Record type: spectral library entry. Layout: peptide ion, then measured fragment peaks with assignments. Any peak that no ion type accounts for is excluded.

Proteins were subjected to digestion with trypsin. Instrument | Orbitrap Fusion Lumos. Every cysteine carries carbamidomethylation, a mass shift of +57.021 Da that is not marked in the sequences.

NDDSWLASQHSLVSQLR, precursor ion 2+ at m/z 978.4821
(159.091 14) Imm-W
(175.119 11) y1
(230.076 21) b2
(271.174 5) y2-NH3
(274.118 7) int. SW
(345.102 12) b3
(414.124 15) b4-H2O
(415.112 6) b4-NH3
(416.260 5) y3
(432.135 24) b4
(486.267 4) y4-NH3
(503.293 25) y4
(590.219 10) a5
(600.201 15) b5-H2O
(602.361 14) y5
(618.210 6) b5
(713.284 8) b6-H2O
(715.444 13) y6
(731.303 5) b6
(802.476 39) y7
(922.507 5) y8-NH3
(939.535 59) y8
(1050.568 13) y9-NH3
(1067.591 24) y9
(1136.608 8) y10-H2O
(1154.627 73) y10
(1207.650 5) y11-H2O
(1208.638 10) y11-NH3
(1225.663 100) y11
(1321.709 6) y12-NH3
(1338.748 52) y12
(1524.823 7) y13
(1726.884 5) y15
(1955.959 14) parent
Est. probability: 0.99

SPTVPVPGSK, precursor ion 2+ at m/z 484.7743
(129.102 7) y1-H2O
(147.112 5) y1
(157.097 15) a2
(169.133 5) int. VP-CO
(173.128 6) int. TV-CO
(181.096 4) int. PT-H2O
(183.112 4) int. TV-H2O
(185.091 11) b2
(197.127 5) int. VP
(199.107 4) int. PT
(201.123 3) int. TV
(216.134 3) y2-H2O
(234.144 3) y2
(242.112 8) int. PGS
(268.129 31) b3-H2O
(286.140 10) b3
(357.213 4) a4
(367.197 8) b4-H2O
(370.207 6) y4-H2O
(385.208 4) b4
(388.218 100) y4
(441.258 6) y9^2+
(584.339 77) y6
(683.408 11) y7
(784.452 14) y8
Est. probability: 0.99

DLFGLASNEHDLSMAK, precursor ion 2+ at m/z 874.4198
(120.081 48) Imm-F
(129.102 16) y1-H2O
(147.113 21) y1
(201.123 71) a2
(218.149 20) y2
(229.118 50) b2
(318.181 17) int. LFG
(349.191 12) y3
(376.186 21) b3
(433.208 71) b4
(436.221 21) y4
(518.297 16) a5
(546.294 17) b5
(549.307 22) y5
(664.333 22) y6
(801.391 33) y7
(930.431 17) y8
(1044.476 25) y9
(1131.509 81) y10
(1199.538 13) b11
(1202.545 100) y11
(1315.628 17) y12
(1372.650 53) y13
Est. probability: 0.99

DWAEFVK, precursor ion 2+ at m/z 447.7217
(120.081 19) Imm-F
(129.102 11) y1-H2O
(130.086 10) y1-NH3
(147.113 24) y1
(159.091 11) Imm-W
(246.181 22) y2
(274.118 100) a2
(284.101 17) b2-H2O
(302.113 16) b2
(381.694 8) y6-NH3^2+
(393.249 24) y3
(522.291 14) y4
(593.328 96) y5
Est. probability: 0.99

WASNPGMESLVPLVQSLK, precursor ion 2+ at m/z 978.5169
(147.112 5) y1
(155.080 7) int. PG
(159.091 17) Imm-W
(211.143 6) int. PL
(230.129 13) a2
(258.124 20) b2
(286.121 4) int. PGM
(310.210 8) int. LVP
(327.143 4) b3-H2O
(345.155 7) b3
(347.229 8) y3
(415.165 18) int. PGME
(438.273 8) int. PLVQ
(441.190 4) b4-H2O
(442.171 4) b4-NH3
(457.281 4) y4-H2O
(458.261 6) y4-NH3
(475.287 15) y4
(502.196 5) int. PGMES
(525.305 5) int. PLVQS
(574.355 9) y5
(596.243 7) b6-NH3
(638.385 5) int. PLVQSL
(784.491 100) y7
(883.558 23) y8
(1083.676 13) y10
(1212.710 9) y11
(1400.771 7) y13
(1497.837 17) y14
Est. probability: 0.99